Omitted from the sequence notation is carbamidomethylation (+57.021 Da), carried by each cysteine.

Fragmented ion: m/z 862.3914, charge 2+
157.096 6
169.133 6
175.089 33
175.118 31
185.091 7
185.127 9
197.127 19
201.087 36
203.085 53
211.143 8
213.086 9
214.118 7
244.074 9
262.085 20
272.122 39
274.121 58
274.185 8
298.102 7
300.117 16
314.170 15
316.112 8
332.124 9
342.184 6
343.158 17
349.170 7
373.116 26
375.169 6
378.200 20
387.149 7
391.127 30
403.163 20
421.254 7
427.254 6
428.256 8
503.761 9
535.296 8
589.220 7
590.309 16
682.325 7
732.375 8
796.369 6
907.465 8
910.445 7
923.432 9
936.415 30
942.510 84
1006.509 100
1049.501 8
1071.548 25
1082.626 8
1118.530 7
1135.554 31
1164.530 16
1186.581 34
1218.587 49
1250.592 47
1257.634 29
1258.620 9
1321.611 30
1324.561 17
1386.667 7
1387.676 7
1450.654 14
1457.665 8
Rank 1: MAAEADEPLEMN[+0.9840]FVR
How sure: tentative
Peak labels: 1006.509 (y8) | 274.121 (b3) | 203.085 (b2) | 1250.592 (y10) | 272.122 (internal-AAE) | 175.089 (a2) | 175.118 (y1) | 1135.554 (y9) | 1321.611 (y11) | 403.163 (b4) | 343.158 (internal-AAEA) | 1450.654 (y12) | 503.761 (y8^2) | 274.185 (y2) | 316.112 (internal-EAD) | 298.102 (internal-EAD-18) | 421.254 (y3) | 589.220 (b6) | 1118.530 (y9-17) | 387.149 (internal-AEAD) | 796.369 (y6) | 375.169 (a4)

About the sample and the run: The protease here was trypsin. The instrument was Q Exactive, and the fragmentation method was HCD.